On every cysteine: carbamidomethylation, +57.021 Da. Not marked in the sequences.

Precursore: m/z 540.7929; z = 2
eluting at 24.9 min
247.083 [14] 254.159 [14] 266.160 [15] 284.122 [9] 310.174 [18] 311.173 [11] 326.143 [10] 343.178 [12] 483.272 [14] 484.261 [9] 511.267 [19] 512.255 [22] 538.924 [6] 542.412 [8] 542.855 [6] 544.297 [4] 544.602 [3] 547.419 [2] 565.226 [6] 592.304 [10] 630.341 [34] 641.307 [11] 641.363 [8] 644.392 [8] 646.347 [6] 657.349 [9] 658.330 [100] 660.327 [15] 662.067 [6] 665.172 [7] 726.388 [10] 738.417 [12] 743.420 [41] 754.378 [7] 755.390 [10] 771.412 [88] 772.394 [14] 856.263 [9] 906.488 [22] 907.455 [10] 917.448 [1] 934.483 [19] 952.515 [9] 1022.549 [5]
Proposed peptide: unassigned

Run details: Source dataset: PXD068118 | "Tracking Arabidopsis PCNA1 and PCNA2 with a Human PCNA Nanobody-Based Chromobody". Sample: Arabidopsis thaliana. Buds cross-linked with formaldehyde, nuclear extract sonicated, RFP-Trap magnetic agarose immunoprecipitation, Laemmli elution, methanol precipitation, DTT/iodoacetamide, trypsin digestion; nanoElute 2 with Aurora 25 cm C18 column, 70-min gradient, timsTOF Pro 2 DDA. The sample was digested using trypsin. The instrument in this experiment was timsTOF Pro 2.